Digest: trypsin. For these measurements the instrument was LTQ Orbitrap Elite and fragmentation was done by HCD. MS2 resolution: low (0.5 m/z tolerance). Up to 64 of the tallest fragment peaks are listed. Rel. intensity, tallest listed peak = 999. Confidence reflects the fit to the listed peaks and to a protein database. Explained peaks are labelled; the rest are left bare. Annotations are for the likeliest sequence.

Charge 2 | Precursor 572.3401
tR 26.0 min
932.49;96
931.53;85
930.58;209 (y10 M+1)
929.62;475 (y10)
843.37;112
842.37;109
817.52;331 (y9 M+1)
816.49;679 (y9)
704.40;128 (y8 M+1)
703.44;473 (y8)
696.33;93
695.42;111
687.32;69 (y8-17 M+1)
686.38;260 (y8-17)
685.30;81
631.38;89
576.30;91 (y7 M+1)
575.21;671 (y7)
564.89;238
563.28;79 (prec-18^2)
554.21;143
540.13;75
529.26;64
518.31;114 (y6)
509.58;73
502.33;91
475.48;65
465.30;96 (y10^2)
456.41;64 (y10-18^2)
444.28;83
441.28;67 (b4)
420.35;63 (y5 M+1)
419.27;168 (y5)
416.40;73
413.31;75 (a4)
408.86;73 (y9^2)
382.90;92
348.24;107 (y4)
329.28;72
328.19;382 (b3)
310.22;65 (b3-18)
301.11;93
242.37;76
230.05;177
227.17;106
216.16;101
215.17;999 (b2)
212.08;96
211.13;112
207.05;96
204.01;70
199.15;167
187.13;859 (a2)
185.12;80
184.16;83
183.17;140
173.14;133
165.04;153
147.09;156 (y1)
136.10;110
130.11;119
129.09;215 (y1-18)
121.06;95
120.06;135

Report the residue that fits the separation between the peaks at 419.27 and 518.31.
The two peaks differ by 99.04; this matches valine (V), residue mass 99.07.

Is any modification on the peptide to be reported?
None to report.

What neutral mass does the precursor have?
1142.666 Da, the result of (m/z minus 1.00728) times 2.

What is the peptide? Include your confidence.
TLIIQGVAGSGK
Match confidence: 99%

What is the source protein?
UvrD-like helicase ATP-binding domain-containing protein (Ccel_1050, B8I9F0, Ruminiclostridium cellulolyticum), residues 238 to 249.

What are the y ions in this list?
y1, y4, y5, y6, y7, y8, y9 and y10.

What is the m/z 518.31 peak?
The signal at m/z 518.31 corresponds to y6, namely the last 6 residues (VAGSGK), charge 1+.